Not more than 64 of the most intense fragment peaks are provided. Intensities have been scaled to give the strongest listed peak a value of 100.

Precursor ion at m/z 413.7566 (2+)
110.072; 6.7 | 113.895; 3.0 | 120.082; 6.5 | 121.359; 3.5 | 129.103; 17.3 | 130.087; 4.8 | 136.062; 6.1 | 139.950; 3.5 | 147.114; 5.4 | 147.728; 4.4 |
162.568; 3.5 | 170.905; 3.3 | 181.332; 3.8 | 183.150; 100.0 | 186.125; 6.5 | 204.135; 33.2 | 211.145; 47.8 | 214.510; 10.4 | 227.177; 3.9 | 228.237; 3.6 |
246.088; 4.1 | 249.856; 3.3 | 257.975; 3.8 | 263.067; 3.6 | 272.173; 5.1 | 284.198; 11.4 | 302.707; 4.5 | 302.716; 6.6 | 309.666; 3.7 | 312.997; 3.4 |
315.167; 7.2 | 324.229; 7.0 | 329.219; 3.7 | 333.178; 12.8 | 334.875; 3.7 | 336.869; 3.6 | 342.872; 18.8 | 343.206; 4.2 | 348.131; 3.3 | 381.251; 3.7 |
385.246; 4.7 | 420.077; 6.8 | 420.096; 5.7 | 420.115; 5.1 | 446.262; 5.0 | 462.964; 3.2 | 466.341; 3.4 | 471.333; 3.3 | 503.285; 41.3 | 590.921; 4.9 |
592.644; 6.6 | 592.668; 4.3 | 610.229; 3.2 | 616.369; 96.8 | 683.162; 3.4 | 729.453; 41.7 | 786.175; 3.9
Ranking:
* PLLGLEGK 99%
Mods: none | Molecular formula: C38H67N9O11 | Calculated monoisotopic mass: 825.4960 Da | Intensity explained: 70% | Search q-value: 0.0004 | From protein: ARF GTPase-activating protein GIT1 (GIT1, Q9Y2X7) | Protein positions: 606-613 | Taxon: Homo sapiens | Stretches of unproven order: none
Labelled peaks:
y1-H2O: 129.103
y1-NH3: 130.087
y1: 147.114
a2: 183.150
y2-H2O: 186.125
y2: 204.135
b2: 211.145
int(LL): 227.177
int(LLG): 284.198
y3-H2O: 315.167
b3: 324.229
y3: 333.178
b4: 381.251
y4: 446.262
y5: 503.285
y6: 616.369
y7: 729.453

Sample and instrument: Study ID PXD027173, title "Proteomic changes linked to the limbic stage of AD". Sample origin: Homo sapiens. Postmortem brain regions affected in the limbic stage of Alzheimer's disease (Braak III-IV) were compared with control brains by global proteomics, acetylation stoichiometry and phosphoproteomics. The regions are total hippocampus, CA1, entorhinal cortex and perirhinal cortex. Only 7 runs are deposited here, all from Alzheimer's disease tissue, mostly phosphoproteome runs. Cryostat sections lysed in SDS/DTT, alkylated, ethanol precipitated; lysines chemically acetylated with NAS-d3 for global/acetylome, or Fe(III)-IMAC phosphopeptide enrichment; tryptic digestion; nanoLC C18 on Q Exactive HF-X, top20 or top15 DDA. Conditions of this sample: material: brain tissue, perirhinal cortex; clinical group: Alzheimer's disease (Braak stage III-IV); extract: Fe(III)-IMAC phosphopeptide enrichment. Protein digestion was performed with trypsin. The technique used to fragment the peptides was HCD.